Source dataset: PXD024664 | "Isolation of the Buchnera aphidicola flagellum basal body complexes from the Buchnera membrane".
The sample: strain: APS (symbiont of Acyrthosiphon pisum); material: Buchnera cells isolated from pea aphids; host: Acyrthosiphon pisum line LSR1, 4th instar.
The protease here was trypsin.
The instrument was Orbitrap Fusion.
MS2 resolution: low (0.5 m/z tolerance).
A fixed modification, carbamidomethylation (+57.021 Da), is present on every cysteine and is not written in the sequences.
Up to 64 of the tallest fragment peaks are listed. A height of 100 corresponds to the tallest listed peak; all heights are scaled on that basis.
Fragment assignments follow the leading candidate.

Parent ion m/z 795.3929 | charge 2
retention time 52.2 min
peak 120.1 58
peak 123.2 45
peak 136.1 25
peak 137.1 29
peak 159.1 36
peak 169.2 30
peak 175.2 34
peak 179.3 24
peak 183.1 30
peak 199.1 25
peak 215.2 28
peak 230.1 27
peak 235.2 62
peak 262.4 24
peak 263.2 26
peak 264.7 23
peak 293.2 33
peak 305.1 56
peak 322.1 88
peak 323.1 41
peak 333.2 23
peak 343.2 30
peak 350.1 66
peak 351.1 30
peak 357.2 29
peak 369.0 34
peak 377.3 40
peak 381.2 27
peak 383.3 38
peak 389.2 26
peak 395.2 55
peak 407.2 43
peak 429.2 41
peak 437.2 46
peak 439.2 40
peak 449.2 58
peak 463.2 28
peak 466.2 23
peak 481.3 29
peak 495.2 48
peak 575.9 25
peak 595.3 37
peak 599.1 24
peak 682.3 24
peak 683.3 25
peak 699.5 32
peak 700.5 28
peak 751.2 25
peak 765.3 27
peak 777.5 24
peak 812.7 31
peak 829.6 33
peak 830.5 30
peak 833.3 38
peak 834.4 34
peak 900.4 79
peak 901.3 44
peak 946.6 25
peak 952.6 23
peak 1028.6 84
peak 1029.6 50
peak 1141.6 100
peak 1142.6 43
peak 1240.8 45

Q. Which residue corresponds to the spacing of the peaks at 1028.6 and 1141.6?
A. Measured gap 113.0 versus residue mass 113.1: a match to leucine or isoleucine (L/I).

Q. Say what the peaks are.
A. imm F at 120.1; imm Y at 136.1; y1 at 175.2; a2 at 322.1; b2 at 350.1; b3 at 449.2; y5 at 595.3; y6 at 682.3; y7 at 829.6; y8 at 900.4; y8 M+1 at 901.3; y9 at 1028.6; y9 M+1 at 1029.6; y10 at 1141.6; y10 M+1 at 1142.6; y11 at 1240.8

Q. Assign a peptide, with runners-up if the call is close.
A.
* WYVLQAFSGFESR [99%]

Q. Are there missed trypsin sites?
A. Missed cleavages: none.

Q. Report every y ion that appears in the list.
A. y1, y5, y6, y7, y8, y9, y10 and y11.

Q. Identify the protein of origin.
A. Transcription termination/antitermination protein NusG (nusG, P57151), residues 9 to 21.

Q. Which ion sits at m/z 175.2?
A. m/z 175.2 corresponds to y1, i.e. the last residue (R), charge 1+.